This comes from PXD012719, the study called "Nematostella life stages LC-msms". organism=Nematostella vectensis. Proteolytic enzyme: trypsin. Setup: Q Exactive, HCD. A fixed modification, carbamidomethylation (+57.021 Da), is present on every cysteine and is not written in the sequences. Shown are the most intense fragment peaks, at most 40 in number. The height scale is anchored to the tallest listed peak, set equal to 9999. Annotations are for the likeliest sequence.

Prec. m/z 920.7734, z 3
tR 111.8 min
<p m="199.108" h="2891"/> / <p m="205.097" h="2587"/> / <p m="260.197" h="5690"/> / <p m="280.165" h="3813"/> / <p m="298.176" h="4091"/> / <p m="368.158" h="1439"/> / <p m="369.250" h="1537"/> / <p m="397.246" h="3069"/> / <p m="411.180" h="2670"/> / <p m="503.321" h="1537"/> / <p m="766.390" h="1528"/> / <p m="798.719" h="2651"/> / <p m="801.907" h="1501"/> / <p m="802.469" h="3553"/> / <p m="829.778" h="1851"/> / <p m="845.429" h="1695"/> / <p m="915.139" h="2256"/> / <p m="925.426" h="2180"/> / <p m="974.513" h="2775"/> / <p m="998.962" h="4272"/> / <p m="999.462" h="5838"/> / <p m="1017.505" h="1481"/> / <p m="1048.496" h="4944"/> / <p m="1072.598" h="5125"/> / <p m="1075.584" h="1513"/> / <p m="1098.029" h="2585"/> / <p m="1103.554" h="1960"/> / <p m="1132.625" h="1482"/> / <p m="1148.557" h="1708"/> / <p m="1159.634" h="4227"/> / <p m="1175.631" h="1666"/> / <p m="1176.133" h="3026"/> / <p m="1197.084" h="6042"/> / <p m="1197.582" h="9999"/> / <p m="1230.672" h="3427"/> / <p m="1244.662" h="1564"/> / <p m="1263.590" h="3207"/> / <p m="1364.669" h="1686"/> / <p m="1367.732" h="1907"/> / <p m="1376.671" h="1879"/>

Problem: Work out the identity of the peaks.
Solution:
ion	m/z
y2 +IK	260.20
y4 +KD	503.32
y7 +GIE	802.47
y9 +GD	974.51
y10 +E	1103.55
y11 +C	1263.59
y12 +L	1376.67
y16^2	925.43
y17^2 +F	998.96
y18^2 +V	1048.50
y19^2 +V	1098.03
y20^2 +T	1148.56
y21^2 +P	1197.08
b2 +GF	205.10
b3 +Y	368.16
internal PTV-H2O	280.17
internal PTV	298.18
internal PTVV	397.25
y17^2 iso1	999.46
y21^2 iso1	1197.58

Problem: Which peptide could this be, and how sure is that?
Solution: GFYPTVVFTENELCEGDGIEKDIK, 99%

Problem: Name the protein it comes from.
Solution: Pteridine reductase (NEMVEDRAFT_v1g203195, A7RWI1), residues 261 to 284.

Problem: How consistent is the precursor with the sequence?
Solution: The calculated m/z equals 920.7739; accordingly, the error equals -0.6 ppm.

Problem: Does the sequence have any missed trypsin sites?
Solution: Yes, 1: after K21.